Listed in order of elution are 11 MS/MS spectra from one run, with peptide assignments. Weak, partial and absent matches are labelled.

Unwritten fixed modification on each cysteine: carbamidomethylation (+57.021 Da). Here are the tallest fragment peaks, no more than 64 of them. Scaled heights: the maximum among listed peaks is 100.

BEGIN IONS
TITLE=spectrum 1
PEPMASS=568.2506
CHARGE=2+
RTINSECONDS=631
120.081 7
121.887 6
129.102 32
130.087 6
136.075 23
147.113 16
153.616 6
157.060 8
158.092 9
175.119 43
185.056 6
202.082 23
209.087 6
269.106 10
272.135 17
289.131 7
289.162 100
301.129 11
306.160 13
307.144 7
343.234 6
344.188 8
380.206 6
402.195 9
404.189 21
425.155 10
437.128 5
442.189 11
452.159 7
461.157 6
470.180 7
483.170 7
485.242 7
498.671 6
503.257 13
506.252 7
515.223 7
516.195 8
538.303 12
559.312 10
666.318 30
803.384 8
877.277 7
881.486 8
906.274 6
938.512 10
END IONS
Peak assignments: 136.075 -> Imm-Y; 158.092 -> y1-NH3; 175.119 -> y1; 185.056 -> b2-NH3; 202.082 -> b2; 269.106 -> internal MH; 272.135 -> y2-NH3; 289.162 -> y2; 301.129 -> internal HY; 402.195 -> y6²⁺; 404.189 -> y3; 442.189 -> a4; 470.180 -> b4; 503.257 -> y4; 515.223 -> internal HYVN[+0.9840]; 666.318 -> y5; 803.384 -> y6
Assignment: SNMHYVN[+0.9840]NR [firm]
Precursor mass error: -0.9 ppm; Neutral mass: 1134.487 Da

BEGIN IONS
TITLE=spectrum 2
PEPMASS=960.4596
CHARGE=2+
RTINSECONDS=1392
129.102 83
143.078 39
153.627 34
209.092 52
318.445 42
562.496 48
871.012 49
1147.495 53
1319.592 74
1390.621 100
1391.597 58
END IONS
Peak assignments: 129.102 -> y1-H2O; 1319.592 -> y13
Assignment: KQ[+0.9840]VAATPEAAPVSDM[+15.9949]GDSK with an M+1 precursor [speculative] / KQVAATPEAAPVSDM[+15.9949]GDSK with an M+2 precursor [speculative]
The 1 Da shift has two readings: isotope or deamidation.
Neutral mass: 1918.905 Da (M+1 peak)

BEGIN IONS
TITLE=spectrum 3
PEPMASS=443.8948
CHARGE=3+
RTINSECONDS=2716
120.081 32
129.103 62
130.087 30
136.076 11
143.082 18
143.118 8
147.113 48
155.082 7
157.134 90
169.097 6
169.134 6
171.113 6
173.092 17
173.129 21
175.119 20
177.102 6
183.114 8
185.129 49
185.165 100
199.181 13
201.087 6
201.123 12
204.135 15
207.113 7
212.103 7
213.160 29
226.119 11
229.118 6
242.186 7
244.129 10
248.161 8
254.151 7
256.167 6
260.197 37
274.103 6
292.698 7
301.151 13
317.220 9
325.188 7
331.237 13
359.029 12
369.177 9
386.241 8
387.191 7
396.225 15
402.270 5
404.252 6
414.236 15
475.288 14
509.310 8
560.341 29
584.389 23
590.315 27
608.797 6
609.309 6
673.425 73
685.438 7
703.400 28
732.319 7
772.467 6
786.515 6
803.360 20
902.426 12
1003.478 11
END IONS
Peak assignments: 129.103 -> y1-H2O; 130.087 -> y1-NH3; 147.113 -> y1; 157.134 -> a2; 185.129 -> b2; 226.119 -> internal AAT-H2O; 244.129 -> internal AAT; 248.161 -> y2; 256.167 -> b3; 509.310 -> b6-H2O; 608.797 -> y12²⁺; 732.319 -> y6; 803.360 -> y7; 902.426 -> y8; 1003.478 -> y9
Assignment: LAAATVAMETTTK, carrying a sodium ion in place of a proton (+21.982 Da) at an undetermined site [good]
Neutral mass: 1328.663 Da

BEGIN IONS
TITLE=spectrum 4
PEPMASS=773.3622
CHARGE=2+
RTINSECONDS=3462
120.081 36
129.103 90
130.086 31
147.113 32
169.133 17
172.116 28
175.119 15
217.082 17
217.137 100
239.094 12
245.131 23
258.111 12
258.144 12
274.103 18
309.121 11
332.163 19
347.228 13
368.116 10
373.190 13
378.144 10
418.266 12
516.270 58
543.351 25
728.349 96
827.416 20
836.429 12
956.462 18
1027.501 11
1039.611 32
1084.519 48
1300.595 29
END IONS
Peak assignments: 120.081 -> Imm-F; 175.119 -> y1; 217.082 -> internal SE; 217.137 -> a2; 245.131 -> b2; 274.103 -> internal SEG; 332.163 -> b3; 516.270 -> y4; 728.349 -> y6; 1027.501 -> y9; 1084.519 -> y10; 1300.595 -> y12
Assignment: MLSEGGEIPDHFGR with an M+1 precursor [firm]
Neutral mass: 1544.710 Da (M+1 peak)

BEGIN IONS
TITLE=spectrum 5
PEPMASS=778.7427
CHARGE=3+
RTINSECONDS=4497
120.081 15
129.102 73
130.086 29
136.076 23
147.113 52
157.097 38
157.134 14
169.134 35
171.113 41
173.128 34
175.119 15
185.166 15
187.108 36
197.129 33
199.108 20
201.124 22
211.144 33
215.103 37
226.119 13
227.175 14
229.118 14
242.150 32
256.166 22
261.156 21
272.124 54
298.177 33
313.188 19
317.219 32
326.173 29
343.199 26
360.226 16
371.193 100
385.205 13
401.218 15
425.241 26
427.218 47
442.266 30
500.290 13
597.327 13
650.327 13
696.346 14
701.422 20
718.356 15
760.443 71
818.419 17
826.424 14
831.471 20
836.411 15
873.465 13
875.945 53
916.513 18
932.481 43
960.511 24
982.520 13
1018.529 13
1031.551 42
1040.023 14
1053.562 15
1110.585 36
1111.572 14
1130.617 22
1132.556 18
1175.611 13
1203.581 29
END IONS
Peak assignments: 129.102 -> a2; 130.086 -> y1-NH3; 147.113 -> y1; 157.097 -> b2; 256.166 -> b3; 272.124 -> internal GVD; 317.219 -> y3; 343.199 -> a4; 371.193 -> b4; 385.205 -> internal GVLD; 701.422 -> y7; 836.411 -> b17-H2O²⁺; 875.945 -> y17²⁺; 916.513 -> y9; 932.481 -> y18²⁺; 1053.562 -> y10; 1110.585 -> y11
Assignment: VGVDVITVDTSHGHSQGVLDAVK with an M+1 precursor [firm]
Neutral mass: 2333.206 Da (M+1 peak)

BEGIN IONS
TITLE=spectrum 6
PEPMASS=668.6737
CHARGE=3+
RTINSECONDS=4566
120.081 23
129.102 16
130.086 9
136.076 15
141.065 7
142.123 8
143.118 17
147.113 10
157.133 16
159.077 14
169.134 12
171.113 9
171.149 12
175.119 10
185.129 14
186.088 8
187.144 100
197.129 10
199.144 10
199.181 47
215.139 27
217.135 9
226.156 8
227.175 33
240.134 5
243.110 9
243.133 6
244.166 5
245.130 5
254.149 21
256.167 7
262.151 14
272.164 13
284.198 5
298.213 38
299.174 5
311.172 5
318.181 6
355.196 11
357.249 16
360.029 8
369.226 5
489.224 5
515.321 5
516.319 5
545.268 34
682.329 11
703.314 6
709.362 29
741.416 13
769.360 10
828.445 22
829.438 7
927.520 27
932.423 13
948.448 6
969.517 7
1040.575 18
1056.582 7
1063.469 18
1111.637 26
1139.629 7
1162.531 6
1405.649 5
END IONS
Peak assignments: 136.076 -> Imm-Y; 175.119 -> y1; 187.144 -> a2; 197.129 -> b2-H2O; 215.139 -> b2; 243.110 -> internal GGQ; 244.166 -> a3; 254.149 -> b3-H2O; 262.151 -> y2; 272.164 -> b3; 284.198 -> internal ILG; 355.196 -> b4-H2O; 545.268 -> y5; 682.329 -> y6; 769.360 -> y7; 932.423 -> y8; 1063.469 -> y9; 1162.531 -> y10
Assignment: TIGTILGGQVMYSHPGESR with an M+1 precursor [good]
Neutral mass: 2002.999 Da (M+1 peak)

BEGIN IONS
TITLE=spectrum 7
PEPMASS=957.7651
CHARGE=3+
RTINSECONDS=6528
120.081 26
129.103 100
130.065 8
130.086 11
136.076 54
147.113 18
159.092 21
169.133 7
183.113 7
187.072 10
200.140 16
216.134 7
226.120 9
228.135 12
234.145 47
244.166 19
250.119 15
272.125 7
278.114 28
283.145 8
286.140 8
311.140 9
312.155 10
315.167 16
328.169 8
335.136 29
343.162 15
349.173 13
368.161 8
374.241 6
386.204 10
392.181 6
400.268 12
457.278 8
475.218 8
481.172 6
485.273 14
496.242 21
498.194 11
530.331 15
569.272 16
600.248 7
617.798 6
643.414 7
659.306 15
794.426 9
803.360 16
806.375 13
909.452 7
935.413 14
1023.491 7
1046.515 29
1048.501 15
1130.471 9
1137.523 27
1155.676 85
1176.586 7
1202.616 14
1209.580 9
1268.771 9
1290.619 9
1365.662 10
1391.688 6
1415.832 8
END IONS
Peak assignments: 120.081 -> Imm-F; 129.103 -> y1-H2O; 130.086 -> y1-NH3; 136.076 -> Imm-Y; 147.113 -> y1; 159.092 -> Imm-W; 183.113 -> b2-NH3; 200.140 -> b2; 216.134 -> y2-H2O; 234.145 -> y2; 286.140 -> internal DAV; 315.167 -> b3; 343.162 -> internal VQD; 349.173 -> y3; 386.204 -> b4; 457.278 -> a5; 485.273 -> b5; 496.242 -> y4; 659.306 -> y5; 806.375 -> y6; 935.413 -> y7; 1048.501 -> y8; 1130.471 -> b11; 1176.586 -> y9; 1391.688 -> y11
Assignment: AKDAVQDDDGDYWTNKLEFYFDSK with an M+1 precursor [firm]
Neutral mass: 2870.273 Da (M+1 peak)

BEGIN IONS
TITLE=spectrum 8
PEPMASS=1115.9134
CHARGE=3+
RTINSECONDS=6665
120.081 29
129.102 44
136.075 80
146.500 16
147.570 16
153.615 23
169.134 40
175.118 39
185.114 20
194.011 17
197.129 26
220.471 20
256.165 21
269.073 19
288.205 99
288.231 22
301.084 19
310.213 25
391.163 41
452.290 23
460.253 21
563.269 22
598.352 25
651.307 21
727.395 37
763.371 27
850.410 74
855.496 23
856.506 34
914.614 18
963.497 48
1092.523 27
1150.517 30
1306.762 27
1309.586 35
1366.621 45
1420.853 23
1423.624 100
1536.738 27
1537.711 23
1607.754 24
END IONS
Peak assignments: 120.081 -> Imm-F; 169.134 -> internal PV-CO; 175.118 -> y1; 197.129 -> internal PV; 256.165 -> internal IAA; 288.205 -> y2; 310.213 -> internal PVI; 391.163 -> internal N[+0.9840]GFA; 452.290 -> internal PVIAA; 563.269 -> y4; 598.352 -> b5; 727.395 -> b6; 763.371 -> y6; 850.410 -> y7; 855.496 -> b7; 963.497 -> y8; 1092.523 -> y9; 1306.762 -> b12; 1309.586 -> y11; 1366.621 -> y12; 1423.624 -> y13; 1536.738 -> y14; 1607.754 -> y15
Assignment: KLENLEKPVIAAIN[+0.9840]GFALGGGCELSLSCDIR [fair] / KLENLEKPVIAAINGFALGGGCELSLSCDIR with an M+1 precursor [speculative]
The 1 Da shift has two readings: isotope or deamidation.
Neutral mass: 3344.718 Da

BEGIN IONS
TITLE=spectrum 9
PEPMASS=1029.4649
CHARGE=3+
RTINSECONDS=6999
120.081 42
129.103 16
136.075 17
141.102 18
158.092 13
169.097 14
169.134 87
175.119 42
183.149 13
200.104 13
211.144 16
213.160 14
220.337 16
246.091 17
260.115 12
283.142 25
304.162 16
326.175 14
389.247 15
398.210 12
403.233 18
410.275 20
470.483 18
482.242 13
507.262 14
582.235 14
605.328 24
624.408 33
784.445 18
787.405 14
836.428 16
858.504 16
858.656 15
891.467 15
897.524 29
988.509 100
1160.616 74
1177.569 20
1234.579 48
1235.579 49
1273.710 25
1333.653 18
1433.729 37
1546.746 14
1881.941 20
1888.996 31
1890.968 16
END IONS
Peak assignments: 120.081 -> Imm-F; 158.092 -> y1-NH3; 175.119 -> y1; 246.091 -> b2; 283.142 -> internal NPA; 389.247 -> y3; 582.235 -> b6-NH3; 605.328 -> y5; 988.509 -> y9
Assignment: MNPANAQKLM[+15.9949]NFGMGCVGCPSAQSETLR with an M+1 precursor [speculative] / MNPANAQKLMNFGM[+15.9949]GCVGCPSAQSETLR with an M+1 precursor [speculative]
Too few site-determining ions to place the modification firmly.
Neutral mass: 3085.373 Da (M+1 peak)

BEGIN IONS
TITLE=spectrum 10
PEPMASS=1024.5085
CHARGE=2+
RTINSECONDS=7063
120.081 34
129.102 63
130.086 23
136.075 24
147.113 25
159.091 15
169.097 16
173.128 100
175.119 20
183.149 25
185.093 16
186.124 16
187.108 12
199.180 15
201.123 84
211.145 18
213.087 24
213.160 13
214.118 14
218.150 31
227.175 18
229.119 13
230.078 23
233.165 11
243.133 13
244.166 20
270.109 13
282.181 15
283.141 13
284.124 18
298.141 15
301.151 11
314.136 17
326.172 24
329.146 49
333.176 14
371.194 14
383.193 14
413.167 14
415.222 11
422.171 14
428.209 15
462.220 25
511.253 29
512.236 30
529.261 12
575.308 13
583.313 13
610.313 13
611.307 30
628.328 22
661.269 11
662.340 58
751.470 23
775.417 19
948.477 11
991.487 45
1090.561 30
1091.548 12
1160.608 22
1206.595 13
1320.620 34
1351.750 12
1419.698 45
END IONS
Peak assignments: 129.102 -> y1-H2O; 130.086 -> y1-NH3; 147.113 -> y1; 169.097 -> internal VS-H2O; 173.128 -> a2; 186.124 -> internal NV-CO; 187.108 -> internal VS; 201.123 -> b2; 213.160 -> internal IV; 214.118 -> internal NV; 218.150 -> y2; 230.078 -> internal DN; 243.133 -> internal EI; 282.181 -> b3-H2O; 329.146 -> internal VDN; 333.176 -> y3; 415.222 -> b4; 462.220 -> y4; 511.253 -> b5-H2O; 512.236 -> b5-NH3; 529.261 -> b5; 575.308 -> y5; 610.313 -> b6-H2O; 611.307 -> b6-NH3; 628.328 -> b6; 662.340 -> y6; 775.417 -> y7; 991.487 -> y9; 1090.561 -> y10; 1320.620 -> y12; 1419.698 -> y13
Assignment: SIVDNVVDDVSEISLEDAK with an M+1 precursor [firm]
Neutral mass: 2047.002 Da (M+1 peak)

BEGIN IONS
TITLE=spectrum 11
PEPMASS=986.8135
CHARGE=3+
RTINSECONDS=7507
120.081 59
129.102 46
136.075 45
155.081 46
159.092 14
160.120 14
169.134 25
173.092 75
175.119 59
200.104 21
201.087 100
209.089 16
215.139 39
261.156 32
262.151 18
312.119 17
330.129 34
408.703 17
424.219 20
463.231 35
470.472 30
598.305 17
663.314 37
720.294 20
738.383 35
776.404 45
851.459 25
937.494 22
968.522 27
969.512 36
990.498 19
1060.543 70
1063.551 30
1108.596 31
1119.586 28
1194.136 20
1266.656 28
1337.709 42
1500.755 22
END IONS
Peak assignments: 120.081 -> Imm-F; 136.075 -> Imm-Y; 173.092 -> a2; 175.119 -> y1; 201.087 -> b2; 215.139 -> internal IT; 312.119 -> b3-H2O; 330.129 -> b3; 720.294 -> b7; 738.383 -> y6; 851.459 -> y7; 1108.596 -> y10; 1119.586 -> y21²⁺; 1266.656 -> y12; 1337.709 -> y13; 1500.755 -> y14
Assignment: AEEADGFIFGSPVHYASASGLITSFLDR with an M+1 precursor [good]
Neutral mass: 2957.419 Da (M+1 peak)

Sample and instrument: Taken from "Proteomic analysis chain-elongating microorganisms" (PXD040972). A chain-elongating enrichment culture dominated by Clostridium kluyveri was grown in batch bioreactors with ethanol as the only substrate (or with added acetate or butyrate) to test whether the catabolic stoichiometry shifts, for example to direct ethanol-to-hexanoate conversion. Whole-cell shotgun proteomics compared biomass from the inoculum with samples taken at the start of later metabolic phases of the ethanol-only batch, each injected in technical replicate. Recorded for this sample: organism: Clostridium kluyveri-dominated enrichment culture; material: cell pellet; medium: mineral medium. Peptides were produced with trypsin as the protease. MS instrument: Q Exactive | fragmentation: HCD.